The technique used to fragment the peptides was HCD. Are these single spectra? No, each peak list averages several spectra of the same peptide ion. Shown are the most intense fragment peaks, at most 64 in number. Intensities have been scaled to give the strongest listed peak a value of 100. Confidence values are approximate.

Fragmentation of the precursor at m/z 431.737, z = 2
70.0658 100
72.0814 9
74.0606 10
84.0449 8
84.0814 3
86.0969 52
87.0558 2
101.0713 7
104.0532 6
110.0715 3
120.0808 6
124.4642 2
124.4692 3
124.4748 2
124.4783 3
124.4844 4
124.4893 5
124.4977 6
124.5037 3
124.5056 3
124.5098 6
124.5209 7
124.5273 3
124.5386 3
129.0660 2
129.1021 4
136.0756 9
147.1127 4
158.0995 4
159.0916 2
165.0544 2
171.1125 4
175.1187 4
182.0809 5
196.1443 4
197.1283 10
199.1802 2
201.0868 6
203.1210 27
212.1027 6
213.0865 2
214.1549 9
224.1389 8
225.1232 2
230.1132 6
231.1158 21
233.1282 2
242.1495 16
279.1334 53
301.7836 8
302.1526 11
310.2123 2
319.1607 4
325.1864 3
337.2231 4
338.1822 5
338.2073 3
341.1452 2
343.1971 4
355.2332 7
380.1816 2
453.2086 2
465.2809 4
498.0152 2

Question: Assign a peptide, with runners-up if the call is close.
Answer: QLIQTPY
Reliability: high
Close rivals: none

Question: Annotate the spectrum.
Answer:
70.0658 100 imm P
72.0814 9 none
74.0606 10 imm T
84.0449 8 imm Q-NH3
84.0814 3 none
86.0969 52 imm L/I
87.0558 2 none
101.0713 7 a1+
104.0532 6 none
110.0715 3 none
120.0808 6 none
124.4642 2 none
124.4692 3 none
124.4748 2 none
124.4783 3 none
124.4844 4 none
124.4893 5 none
124.4977 6 none
124.5037 3 none
124.5056 3 none
124.5098 6 none
124.5209 7 none
124.5273 3 none
124.5386 3 none
129.0660 2 none
129.1021 4 none
136.0756 9 imm Y
147.1127 4 none
158.0995 4 none
159.0916 2 none
165.0544 2 none
171.1125 4 none
175.1187 4 none
182.0809 5 y1+
196.1443 4 none
197.1283 10 none
199.1802 2 none
201.0868 6 none
203.1210 27 none
212.1027 6 internal QT-H2O
213.0865 2 none
214.1549 9 a2+
224.1389 8 b2-H2O+
225.1232 2 b2-NH3+
230.1132 6 internal QT
231.1158 21 none
233.1282 2 none
242.1495 16 b2+
279.1334 53 y2+
301.7836 8 none
302.1526 11 none
310.2123 2 none
319.1607 4 none
325.1864 3 internal IQT-H2O
337.2231 4 b3-H2O+
338.1822 5 none
338.2073 3 b3-NH3+
341.1452 2 none
343.1971 4 internal IQT
355.2332 7 b3+
380.1816 2 y3+
453.2086 2 none
465.2809 4 b4-H2O+
498.0152 2 none